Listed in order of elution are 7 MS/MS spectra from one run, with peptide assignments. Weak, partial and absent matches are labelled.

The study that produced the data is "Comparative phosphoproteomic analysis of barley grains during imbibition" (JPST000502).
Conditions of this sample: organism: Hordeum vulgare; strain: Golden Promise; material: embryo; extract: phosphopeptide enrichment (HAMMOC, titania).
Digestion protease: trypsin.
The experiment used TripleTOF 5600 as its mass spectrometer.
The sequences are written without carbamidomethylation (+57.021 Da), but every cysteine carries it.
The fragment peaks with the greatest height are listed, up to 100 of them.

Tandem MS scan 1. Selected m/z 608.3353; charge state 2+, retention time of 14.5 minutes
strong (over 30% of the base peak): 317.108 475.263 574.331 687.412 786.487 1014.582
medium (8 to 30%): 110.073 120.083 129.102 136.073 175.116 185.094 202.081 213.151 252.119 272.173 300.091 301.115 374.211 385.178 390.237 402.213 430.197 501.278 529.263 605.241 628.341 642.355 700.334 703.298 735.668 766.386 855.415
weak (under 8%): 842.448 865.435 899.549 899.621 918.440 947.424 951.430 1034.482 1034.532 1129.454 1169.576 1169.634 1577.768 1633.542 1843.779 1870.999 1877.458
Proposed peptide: NSDLVIVTAGAR
How sure: high
Ions assigned:
* 175.116 = y1
* 202.081 = b2
* 317.108 = b3
* 374.211 = y4
* 430.197 = b4
* 475.263 = y5
* 529.263 = b5
* 574.331 = y6
* 642.355 = b6
* 687.412 = y7
* 786.487 = y8
* 842.448 = b8
* 899.549 = y9
* 1014.582 = y10

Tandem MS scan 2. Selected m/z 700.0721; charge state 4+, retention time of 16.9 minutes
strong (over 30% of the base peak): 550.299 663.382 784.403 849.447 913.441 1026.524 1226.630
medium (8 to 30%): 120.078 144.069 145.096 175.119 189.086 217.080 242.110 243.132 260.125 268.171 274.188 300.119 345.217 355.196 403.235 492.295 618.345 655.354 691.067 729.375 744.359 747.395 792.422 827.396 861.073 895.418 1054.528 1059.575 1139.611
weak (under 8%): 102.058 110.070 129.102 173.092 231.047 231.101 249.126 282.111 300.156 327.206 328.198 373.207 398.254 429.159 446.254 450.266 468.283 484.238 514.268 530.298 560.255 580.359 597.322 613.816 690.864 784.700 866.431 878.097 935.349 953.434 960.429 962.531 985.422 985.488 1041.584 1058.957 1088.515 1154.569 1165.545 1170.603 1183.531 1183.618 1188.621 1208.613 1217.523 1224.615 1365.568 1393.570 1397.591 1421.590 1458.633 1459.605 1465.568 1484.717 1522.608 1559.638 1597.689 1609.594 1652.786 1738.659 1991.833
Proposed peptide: not identified

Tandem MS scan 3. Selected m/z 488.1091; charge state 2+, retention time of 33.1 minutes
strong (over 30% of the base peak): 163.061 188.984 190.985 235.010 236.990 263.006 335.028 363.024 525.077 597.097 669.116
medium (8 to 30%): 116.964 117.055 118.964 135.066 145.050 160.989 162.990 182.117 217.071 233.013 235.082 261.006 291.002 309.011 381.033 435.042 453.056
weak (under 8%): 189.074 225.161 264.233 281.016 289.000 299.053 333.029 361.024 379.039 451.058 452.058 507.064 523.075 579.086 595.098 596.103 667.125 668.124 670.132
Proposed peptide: unassigned

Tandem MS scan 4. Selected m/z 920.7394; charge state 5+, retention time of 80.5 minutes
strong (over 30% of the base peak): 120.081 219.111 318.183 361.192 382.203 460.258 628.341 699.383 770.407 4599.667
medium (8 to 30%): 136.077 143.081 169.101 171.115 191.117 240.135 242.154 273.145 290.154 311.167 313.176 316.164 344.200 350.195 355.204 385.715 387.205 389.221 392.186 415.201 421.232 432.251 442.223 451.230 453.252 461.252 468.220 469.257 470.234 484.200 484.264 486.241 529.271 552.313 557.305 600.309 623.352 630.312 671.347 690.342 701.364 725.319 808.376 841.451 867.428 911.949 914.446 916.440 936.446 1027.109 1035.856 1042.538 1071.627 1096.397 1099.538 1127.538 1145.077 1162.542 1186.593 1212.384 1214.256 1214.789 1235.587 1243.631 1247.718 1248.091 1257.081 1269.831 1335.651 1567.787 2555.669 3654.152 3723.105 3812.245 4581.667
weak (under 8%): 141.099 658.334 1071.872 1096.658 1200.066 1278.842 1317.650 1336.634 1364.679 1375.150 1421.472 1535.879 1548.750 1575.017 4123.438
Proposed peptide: no confident match

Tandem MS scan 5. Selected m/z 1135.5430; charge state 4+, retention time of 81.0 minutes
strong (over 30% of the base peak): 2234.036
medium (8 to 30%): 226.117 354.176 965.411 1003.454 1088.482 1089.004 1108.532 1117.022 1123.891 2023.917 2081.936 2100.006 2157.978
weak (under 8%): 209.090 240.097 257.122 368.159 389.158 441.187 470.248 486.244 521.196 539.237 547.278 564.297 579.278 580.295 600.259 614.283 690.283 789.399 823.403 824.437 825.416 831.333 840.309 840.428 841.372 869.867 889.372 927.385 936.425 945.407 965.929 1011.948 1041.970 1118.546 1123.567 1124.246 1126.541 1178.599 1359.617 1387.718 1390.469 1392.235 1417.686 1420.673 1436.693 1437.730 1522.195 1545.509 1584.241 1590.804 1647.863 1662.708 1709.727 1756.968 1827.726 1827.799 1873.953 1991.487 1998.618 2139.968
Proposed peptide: no peptide assigned

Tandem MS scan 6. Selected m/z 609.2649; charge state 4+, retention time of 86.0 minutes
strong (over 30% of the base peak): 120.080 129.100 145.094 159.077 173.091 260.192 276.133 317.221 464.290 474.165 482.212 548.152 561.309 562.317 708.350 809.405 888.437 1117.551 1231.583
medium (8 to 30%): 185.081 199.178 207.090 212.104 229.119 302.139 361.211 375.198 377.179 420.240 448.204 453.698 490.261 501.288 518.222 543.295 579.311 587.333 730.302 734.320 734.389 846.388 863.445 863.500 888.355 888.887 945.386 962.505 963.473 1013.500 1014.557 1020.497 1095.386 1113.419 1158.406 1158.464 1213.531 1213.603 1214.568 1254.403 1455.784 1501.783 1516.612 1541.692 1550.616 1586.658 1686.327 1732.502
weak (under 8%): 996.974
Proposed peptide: unidentified

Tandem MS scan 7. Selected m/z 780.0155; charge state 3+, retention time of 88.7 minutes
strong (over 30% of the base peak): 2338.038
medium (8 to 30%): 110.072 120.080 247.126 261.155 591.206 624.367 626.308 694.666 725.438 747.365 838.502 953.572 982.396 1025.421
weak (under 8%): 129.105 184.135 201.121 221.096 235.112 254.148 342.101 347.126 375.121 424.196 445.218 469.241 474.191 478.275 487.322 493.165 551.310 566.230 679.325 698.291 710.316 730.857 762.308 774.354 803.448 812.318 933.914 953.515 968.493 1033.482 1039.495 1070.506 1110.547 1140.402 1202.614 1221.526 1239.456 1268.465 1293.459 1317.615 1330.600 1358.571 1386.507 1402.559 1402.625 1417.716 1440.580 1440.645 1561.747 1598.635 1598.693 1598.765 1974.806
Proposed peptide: no confident match